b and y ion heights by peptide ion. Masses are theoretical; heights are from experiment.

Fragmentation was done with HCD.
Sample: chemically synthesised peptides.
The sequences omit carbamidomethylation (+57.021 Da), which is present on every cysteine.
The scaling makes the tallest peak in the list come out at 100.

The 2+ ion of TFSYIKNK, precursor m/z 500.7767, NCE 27
147.113	11	y1+
249.123	31	b2+
261.156	7	y2+
336.155	4	b3+
376.719	10	y6++
389.251	8	y3+
450.253	16	y7++
502.335	9	y4+
665.398	14	y5+
752.430	100	y6+
854.441	5	b7+
899.499	4	y7+

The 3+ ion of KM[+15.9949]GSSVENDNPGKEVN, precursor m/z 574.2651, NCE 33
133.061	100	y1+
167.083	1	b3++
232.129	6	y2+
276.138	5	b2+
322.174	59	y6++
368.171	4	b7++
379.196	2	y7++
420.191	4	b4+
425.192	3	b8++
482.706	10	b9++
507.223	26	b5+
539.727	3	b10++
546.288	18	y5+
606.292	54	b6+
643.341	93	y6+
680.812	4	b13++
723.329	3	y14++
735.334	28	b7+
745.333	27	b14++
757.384	9	y7+
794.867	6	b15++
849.377	7	b8+
872.411	4	y8+
964.404	16	b9+
986.454	2	y9+
1078.447	10	b10+
1232.521	2	b12+

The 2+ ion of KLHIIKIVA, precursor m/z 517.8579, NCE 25
189.123	22	y2+
242.186	8	b2+
302.207	3	y3+
367.258	4	b6++
379.245	9	b3+
397.268	41	y7++
423.800	17	b7++
430.302	6	y4+
453.810	11	y8++
473.334	100	b8++
492.329	11	b4+
543.386	8	y5+
605.413	13	b5+
656.471	6	y6+
733.508	8	b6+
793.529	11	y7+
846.592	18	b7+
906.614	3	y8+

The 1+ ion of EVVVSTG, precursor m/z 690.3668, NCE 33
177.087	16	y2+
229.118	88	b2+
264.119	14	y3+
328.187	100	b3+
363.187	4	y4+
427.255	15	b4+
514.287	3	b5+

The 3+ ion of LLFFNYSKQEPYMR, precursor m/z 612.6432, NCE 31
175.119	15	y1+
227.175	43	b2+
283.641	4	y4++
306.159	4	y2+
374.244	5	b3+
412.192	3	y6++
469.223	9	y3+
476.239	3	y7++
519.755	9	y8++
566.276	54	y4+
601.287	12	y9++
658.309	33	y10++
695.318	18	y5+
731.843	40	y11++
805.377	100	y12++
823.377	26	y6+
861.919	22	y13++
951.472	10	y7+
1038.504	21	y8+
1201.567	7	y9+
1315.610	7	y10+

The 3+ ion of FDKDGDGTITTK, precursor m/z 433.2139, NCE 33
147.113	60	y1+
175.108	8	y3++
231.650	5	y4++
248.160	60	y2+
253.616	3	b4++
263.103	12	b2+
282.174	3	y5++
339.640	6	b6++
349.208	100	y3+
391.198	4	b3+
462.292	46	y4+
506.225	7	b4+
518.269	9	y10++
563.246	10	b5+
563.340	12	y5+
575.783	11	y11++
620.361	23	y6+
678.273	4	b6+
735.294	5	b7+
792.410	13	y8+
836.342	6	b8+
907.437	24	y9+

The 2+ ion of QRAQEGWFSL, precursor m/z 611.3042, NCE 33
132.102	26	y1+
219.134	73	y2+
285.167	6	b2+
335.667	2	b6++
356.204	4	b3+
366.202	8	y3+
428.707	12	b7++
484.263	11	b4+
502.241	7	b8++
545.757	4	b9++
613.305	21	b5+
670.327	52	b6+
856.406	100	b7+
1003.474	45	b8+
1090.506	8	b9+

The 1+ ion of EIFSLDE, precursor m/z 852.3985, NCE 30
243.134	100	b2+
263.087	79	y2+
376.171	25	y3+
390.202	26	b3+
477.234	28	b4+
610.272	15	y5+

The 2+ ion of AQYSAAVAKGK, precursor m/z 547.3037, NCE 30
147.113	11	y1+
200.103	52	b2+
204.134	37	y2+
322.708	3	y7++
332.229	23	y3+
363.166	25	b3+
366.224	18	y8++
403.266	43	y4+
447.756	21	y9++
450.198	5	b4+
474.251	6	b10++
502.335	29	y5+
573.372	67	y6+
592.273	5	b6+
644.409	50	y7+
731.441	83	y8+
894.504	100	y9+

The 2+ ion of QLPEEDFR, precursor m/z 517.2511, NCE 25
175.119	1	y1+
242.150	21	b2+
322.187	16	y2+
396.680	91	y6++
437.214	3	y3+
453.222	2	y7++
566.257	6	y4+
695.299	6	y5+
792.352	100	y6+

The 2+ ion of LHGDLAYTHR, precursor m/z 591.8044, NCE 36
175.119	24	y1+
251.150	61	b2+
308.172	7	b3+
312.178	5	y2+
413.226	7	y3+
423.199	8	b4+
466.733	1	y8++
535.262	49	y9++
536.283	1	b5+
576.289	9	y4+
607.320	2	b6+
647.326	16	y5+
760.410	36	y6+
770.383	1	b7+
875.437	17	y7+
932.458	100	y8+
1069.517	2	y9+

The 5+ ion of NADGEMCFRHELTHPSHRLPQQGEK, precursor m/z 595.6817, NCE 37
147.113	28	y1+
167.092	1	y3++
186.087	28	b2+
276.155	5	y2+
301.114	4	b3+
333.177	16	y3+
343.677	2	y6++
426.230	18	y11+++
461.235	10	y4+
471.916	5	y12+++
543.294	3	y14+++
546.799	13	y9++
589.294	2	y5+
590.315	28	y10++
638.841	100	y11++
684.028	3	y17+++
686.347	26	y6+
707.371	11	y12++
733.051	12	y18+++
757.895	8	y13++
786.394	22	y19+++
799.431	9	y7+
814.437	8	y14++
830.074	26	y20+++
873.089	3	y21+++
878.958	7	y15++
892.096	7	y22+++
930.438	3	y23+++
947.488	3	y16++
955.532	7	y8+
1092.591	7	y9+
1179.623	7	y10+
1276.676	26	y11+
1413.735	3	y12+